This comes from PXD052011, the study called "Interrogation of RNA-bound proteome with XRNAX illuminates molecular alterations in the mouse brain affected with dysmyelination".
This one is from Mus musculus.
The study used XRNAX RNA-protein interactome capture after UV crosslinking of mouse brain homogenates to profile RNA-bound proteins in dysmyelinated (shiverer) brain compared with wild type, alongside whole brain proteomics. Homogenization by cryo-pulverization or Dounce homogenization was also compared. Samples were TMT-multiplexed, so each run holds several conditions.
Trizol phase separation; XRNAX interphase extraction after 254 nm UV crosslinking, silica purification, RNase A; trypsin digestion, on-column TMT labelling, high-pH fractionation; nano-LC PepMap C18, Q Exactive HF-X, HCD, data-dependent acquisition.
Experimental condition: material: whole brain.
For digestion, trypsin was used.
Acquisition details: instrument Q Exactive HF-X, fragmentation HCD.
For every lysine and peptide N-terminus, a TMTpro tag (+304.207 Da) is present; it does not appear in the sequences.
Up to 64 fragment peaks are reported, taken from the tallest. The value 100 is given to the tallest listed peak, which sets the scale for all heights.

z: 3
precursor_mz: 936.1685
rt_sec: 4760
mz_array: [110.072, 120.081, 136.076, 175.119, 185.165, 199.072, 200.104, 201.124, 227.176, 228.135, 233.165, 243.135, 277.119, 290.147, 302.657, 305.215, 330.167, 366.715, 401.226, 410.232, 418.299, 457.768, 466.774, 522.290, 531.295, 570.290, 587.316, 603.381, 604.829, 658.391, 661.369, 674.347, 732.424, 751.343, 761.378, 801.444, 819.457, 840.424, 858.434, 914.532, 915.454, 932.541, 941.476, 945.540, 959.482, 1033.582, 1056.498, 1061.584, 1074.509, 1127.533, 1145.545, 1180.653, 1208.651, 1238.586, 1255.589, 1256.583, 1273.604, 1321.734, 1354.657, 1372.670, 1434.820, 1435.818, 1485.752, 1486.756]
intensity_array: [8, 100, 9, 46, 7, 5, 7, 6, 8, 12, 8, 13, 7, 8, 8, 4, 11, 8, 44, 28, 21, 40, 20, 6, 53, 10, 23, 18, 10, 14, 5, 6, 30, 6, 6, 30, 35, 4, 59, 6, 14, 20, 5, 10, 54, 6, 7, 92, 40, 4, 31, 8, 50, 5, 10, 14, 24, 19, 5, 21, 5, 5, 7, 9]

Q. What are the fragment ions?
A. 175.119 -> y1, 290.147 -> y2, 587.316 -> y5, 674.347 -> y6, 761.378 -> y7, 858.434 -> y8, 959.482 -> y9, 1074.509 -> y10, 1145.545 -> y11, 1273.604 -> y12, 1372.670 -> y13, 1485.752 -> y14, 418.299 -> b1, 603.381 -> b3, 732.424 -> b4, 819.457 -> b5, 932.541 -> b6, 1061.584 -> b7, 1208.651 -> b8, 1321.734 -> b9, 1434.820 -> b10, 570.290 -> y5-NH3, 840.424 -> y8-H2O, 941.476 -> y9-H2O, 1056.498 -> y10-H2O, 1127.533 -> y11-H2O, 1255.589 -> y12-H2O, 1256.583 -> y12-NH3, 1354.657 -> y13-H2O, 801.444 -> b5-H2O, 914.532 -> b6-H2O, 1033.582 -> a7, 1180.653 -> a8, 200.104 -> int(QA), 201.124 -> int(SL), 227.176 -> int(IL), 228.135 -> int(VQ), 243.135 -> int(LE), 277.119 -> int(EF), 330.167 -> int(ESL), 120.081 -> immonium F, 305.215 -> intact tag, 1435.818 -> b10 isotope, 1486.756 -> y14 isotope

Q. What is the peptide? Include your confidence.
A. IGQESLEFILVQADTPSSPSIDR
Estimated confidence: 99%

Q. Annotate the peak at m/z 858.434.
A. The ion observed at m/z 858.434 is y8. It represents the last 8 residues (PSSPSIDR), charge 1+.

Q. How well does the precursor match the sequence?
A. +4.1 ppm, based on a calculated m/z of 936.1646.

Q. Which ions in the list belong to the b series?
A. b1, b3, b4, b5, b6, b7, b8, b9 and b10.

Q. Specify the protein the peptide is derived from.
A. Neural cell adhesion molecule 1 (Ncam1, P13595), residues 486 to 508.